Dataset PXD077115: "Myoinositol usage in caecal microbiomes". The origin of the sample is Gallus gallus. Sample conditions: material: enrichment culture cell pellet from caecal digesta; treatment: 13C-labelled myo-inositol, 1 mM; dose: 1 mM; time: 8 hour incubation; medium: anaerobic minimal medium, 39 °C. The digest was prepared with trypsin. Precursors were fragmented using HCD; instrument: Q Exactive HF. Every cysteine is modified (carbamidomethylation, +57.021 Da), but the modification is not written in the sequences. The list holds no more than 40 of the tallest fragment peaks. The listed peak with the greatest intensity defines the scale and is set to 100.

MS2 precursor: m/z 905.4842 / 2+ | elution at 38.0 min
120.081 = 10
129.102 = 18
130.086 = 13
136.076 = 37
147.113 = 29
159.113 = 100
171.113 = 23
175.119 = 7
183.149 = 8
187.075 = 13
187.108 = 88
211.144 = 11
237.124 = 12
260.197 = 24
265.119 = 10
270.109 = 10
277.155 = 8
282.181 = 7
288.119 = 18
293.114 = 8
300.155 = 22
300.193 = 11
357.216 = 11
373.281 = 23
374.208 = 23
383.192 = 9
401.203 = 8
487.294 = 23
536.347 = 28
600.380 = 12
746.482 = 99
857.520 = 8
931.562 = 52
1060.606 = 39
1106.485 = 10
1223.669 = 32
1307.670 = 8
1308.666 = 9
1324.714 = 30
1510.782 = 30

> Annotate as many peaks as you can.
147.113: y1; 260.197: y2; 373.281: y3; 536.347: y4; 746.482: y6; 931.562: y8; 1060.606: y9; 1223.669: y10; 1324.714: y11; 1510.782: y13; 187.108: b2; 300.193: b3; 357.216: b4; 129.102: y1-H2O; 130.086: y1-NH3; 857.520: y7-NH3; 282.181: b3-H2O; 159.113: a2; 171.113: internal IG; 183.149: internal PL-CO; 211.144: internal PL; 237.124: internal TY-CO; 265.119: internal TY; 270.109: internal GET-H2O; 277.155: internal LY; 288.119: internal GET; 293.114: internal YE; 300.155: internal IGE; 374.208: internal PLY; 401.203: internal IGET; 487.294: internal PLYL; 600.380: internal PLYLL; 136.076: imm Y

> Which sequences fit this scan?
SVIGETYEGQPLYLLK [99%]

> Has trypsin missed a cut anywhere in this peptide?
No site was missed.

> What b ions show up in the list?
b2, b3 and b4.

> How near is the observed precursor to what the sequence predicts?
By calculation the m/z is 905.4853, which means an error of -1.2 ppm.

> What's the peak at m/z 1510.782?
The ion observed at m/z 1510.782 is y13. It represents the last 13 residues (GETYEGQPLYLLK), charge 1+.